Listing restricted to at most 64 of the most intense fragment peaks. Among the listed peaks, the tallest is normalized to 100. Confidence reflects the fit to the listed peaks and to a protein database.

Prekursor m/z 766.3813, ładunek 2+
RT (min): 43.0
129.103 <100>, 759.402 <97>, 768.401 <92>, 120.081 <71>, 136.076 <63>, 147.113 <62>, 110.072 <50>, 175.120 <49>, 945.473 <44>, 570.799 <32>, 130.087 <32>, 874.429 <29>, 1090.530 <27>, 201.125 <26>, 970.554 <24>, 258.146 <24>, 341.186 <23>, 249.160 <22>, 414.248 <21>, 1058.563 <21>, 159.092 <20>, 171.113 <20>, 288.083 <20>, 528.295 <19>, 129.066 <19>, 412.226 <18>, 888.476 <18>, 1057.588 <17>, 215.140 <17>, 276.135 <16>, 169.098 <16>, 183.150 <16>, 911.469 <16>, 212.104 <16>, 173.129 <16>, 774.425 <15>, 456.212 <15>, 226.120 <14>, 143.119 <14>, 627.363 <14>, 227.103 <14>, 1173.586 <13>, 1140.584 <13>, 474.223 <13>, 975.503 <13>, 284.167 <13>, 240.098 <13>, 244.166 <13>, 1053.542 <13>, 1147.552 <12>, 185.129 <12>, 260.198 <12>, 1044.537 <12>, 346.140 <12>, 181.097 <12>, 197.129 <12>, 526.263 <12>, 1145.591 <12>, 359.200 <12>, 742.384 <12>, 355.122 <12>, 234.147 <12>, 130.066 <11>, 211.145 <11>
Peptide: SGLTDLADPNSNLSK (near certain, 99%)
Modifications: none; Mass error: -2.9 ppm; Backbone bonds with an ion: 8 of 14; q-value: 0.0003; Observed mass: 1530.748 Da; Order not shown by the fragments: S1-L3, P9-L13
Peak identities: 147.113 y1, 234.147 y2, 759.402 y7, 874.429 y8, 945.473 y9, 1058.563 y10, 1173.586 y11, 258.146 b3, 359.200 b4, 474.223 b5, 129.103 y1-H2O, 130.087 y1-NH3, 742.384 y7-NH3, 341.186 b4-H2O, 456.212 b5-H2O, 526.263 internal-PNSNL

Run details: Enzyme used for proteolysis: trypsin. Fragmented by HCD.